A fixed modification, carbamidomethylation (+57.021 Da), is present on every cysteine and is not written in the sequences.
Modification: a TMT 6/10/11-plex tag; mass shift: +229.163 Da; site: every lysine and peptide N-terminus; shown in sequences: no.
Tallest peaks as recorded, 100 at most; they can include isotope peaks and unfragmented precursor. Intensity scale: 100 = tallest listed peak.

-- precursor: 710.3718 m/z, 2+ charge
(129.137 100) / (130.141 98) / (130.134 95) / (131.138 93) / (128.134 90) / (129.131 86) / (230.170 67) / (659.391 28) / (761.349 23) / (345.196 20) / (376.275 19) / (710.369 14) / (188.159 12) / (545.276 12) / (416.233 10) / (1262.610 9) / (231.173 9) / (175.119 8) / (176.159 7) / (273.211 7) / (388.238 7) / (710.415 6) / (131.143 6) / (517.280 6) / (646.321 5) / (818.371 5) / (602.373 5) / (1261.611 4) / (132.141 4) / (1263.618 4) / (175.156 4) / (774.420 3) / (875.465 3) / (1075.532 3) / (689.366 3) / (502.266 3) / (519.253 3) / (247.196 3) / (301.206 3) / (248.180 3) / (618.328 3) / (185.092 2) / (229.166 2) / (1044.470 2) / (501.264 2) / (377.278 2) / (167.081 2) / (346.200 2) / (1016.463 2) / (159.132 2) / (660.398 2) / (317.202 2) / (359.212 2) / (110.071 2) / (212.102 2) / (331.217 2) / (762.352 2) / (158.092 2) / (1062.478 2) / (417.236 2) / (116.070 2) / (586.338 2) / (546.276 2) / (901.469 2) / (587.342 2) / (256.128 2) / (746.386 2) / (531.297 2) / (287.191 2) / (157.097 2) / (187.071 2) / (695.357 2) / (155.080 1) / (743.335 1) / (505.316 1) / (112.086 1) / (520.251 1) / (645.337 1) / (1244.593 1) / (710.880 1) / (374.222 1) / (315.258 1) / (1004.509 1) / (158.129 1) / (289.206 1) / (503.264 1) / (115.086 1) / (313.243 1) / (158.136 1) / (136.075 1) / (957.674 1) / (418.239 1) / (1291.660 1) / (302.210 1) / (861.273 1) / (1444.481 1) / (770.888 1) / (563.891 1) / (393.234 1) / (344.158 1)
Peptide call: DAETDGPEK, probability 0.99
Chemical formula: C54[13C]8H100N12[15N]2O23
Calculated monoisotopic mass: 1418.7295 Da
Mass error: -0.3 ppm
Bonds covered: 8 of 8
Protein match: Pumilio homolog 2 (PUM2, Q8TB72)
Protein positions: 120-128
Species: Homo sapiens
Precursor neutral mass: 1418.729 Da
Identified fragments:
mz,ion
129.137,reporter
130.141,reporter
130.134,reporter
131.138,reporter
128.134,reporter
129.131,reporter
230.170,tag ion
659.391,y4
761.349,b5
345.196,b1
376.275,y1
710.369,prec²⁺
545.276,b3
416.233,b2
231.173,tag ion M+1
388.238,a2
131.143,reporter
517.280,a3
646.321,b4
818.371,b6
602.373,y3
132.141,reporter M+1
774.420,y5
875.465,y6
618.328,a4
1044.470,b8
377.278,y1 M+1
346.200,b1 M+1
660.398,y4 M+1
317.202,a1
762.352,b5 M+1
417.236,b2 M+1
546.276,b3 M+1
155.080,internal GP
743.335,b5-H2O
505.316,y2
1004.509,y7

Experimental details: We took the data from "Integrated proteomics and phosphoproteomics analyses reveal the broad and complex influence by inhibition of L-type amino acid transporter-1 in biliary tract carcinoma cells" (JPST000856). Species of origin: Homo sapiens. Sample conditions: strain: KKU-213; material: biliary tract cancer cells; extract: whole proteome. Cleavage enzyme: trypsin. The measurements were made on Q Exactive.